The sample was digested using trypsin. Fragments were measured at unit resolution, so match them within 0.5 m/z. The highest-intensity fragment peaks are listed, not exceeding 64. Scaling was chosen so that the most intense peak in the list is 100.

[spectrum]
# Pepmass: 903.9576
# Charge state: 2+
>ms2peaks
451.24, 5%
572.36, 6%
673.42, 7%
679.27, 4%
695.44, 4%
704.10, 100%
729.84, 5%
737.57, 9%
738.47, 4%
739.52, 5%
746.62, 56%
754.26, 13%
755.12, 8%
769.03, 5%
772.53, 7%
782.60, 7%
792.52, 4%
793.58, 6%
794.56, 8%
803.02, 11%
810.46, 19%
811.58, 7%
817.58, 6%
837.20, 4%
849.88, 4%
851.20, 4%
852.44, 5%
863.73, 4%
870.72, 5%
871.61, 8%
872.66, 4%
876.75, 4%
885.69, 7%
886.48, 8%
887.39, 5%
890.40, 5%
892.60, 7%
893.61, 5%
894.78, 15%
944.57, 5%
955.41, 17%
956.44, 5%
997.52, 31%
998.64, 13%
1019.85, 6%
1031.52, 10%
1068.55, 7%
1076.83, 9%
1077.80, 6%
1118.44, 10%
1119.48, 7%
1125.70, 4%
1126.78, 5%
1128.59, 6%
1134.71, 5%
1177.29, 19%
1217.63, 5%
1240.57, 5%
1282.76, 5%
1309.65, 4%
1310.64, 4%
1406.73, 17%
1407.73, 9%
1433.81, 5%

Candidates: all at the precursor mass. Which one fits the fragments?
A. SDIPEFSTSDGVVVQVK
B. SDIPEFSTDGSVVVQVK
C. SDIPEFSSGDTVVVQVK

SDIPEFSSGDTVVVQVK, candidate C. Matched b and y ions: 6 for A, 6 for B and 10 for C.

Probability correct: 99%
Ion assignments: 572.36 is y5 | 772.53 is y7 | 944.57 is y9 | 1031.52 is y10 | 746.62 is y14^2 | 803.02 is y15^2 | 1433.81 is b14 | 737.57 is y14-18^2 | 1217.63 is b12-18 | 1118.44 is b11-18 or y11 | 894.78 is precursor-18^2